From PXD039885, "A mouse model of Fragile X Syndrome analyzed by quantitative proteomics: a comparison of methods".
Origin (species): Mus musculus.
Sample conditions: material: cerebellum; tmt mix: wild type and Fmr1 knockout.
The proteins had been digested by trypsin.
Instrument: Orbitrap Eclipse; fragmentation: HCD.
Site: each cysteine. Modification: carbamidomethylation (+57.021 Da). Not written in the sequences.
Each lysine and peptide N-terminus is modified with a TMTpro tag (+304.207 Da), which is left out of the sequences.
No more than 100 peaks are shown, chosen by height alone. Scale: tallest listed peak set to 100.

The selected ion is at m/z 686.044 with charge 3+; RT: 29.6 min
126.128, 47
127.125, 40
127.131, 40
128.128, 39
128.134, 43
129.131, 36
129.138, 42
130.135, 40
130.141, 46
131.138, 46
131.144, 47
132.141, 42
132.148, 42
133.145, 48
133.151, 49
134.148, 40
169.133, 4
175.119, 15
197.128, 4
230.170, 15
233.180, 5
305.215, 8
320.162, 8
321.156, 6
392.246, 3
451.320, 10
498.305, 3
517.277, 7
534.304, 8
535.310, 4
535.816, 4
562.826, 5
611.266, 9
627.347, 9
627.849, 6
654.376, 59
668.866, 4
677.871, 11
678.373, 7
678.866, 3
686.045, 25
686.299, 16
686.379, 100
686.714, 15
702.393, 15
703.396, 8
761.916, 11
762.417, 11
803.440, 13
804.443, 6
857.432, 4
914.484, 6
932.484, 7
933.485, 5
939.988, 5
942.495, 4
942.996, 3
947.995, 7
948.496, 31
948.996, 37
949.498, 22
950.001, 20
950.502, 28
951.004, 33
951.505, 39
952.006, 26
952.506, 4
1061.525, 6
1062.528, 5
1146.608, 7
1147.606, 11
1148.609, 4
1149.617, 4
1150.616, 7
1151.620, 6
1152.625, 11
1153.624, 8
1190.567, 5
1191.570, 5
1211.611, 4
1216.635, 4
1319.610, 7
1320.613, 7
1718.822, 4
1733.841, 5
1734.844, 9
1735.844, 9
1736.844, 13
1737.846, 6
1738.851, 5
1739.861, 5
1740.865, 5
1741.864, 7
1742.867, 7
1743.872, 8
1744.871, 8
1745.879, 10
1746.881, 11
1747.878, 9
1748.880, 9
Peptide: KEEEETPAPVYR
Reliability: 99%
Other candidates: nothing close
PTMs: only the fixed ones
Calculated monoisotopic mass: 2055.1134 Da
Matched intensity: 56%
Backbone bonds with an ion: 8 of 11
Source protein: E3 ubiquitin-protein ligase HERC2 (Herc2, Q4U2R1)
Species: Mus musculus
Neutral mass: 2055.110 Da
Residues the ladder does not order: P7-A8, P9-Y11
Explained peaks: 126.13 reporter, 127.13 reporter, 127.13 reporter, 128.13 reporter, 128.13 reporter, 129.13 reporter, 129.14 reporter, 130.14 reporter, 130.14 reporter, 131.14 reporter, 131.14 reporter, 132.14 reporter, 132.15 reporter, 133.15 reporter, 133.15 reporter, 134.15 reporter, 175.12 y1, 305.22 cleaved tag, 321.16 y2-NH3, 498.31 b3^2+, 517.28 y4-NH3, 534.30 y4, 535.31 y4 isotope, 562.83 b4^2+, 627.35 b5^2+, 627.85 b5^2+ isotope, 668.87 b6-H2O^2+, 677.87 b6^2+, 678.37 b6^2+ isotope, 686.05 parent^3+, 702.39 y6, 703.40 y6 isotope, 761.92 b8^2+, 762.42 b8^2+ isotope, 803.44 y7, 804.44 y7 isotope, 932.48 y8, 933.49 y8 isotope, 1061.53 y9, 1062.53 y9 isotope, 1190.57 y10, 1191.57 y10 isotope, 1319.61 y11, 1320.61 y11 isotope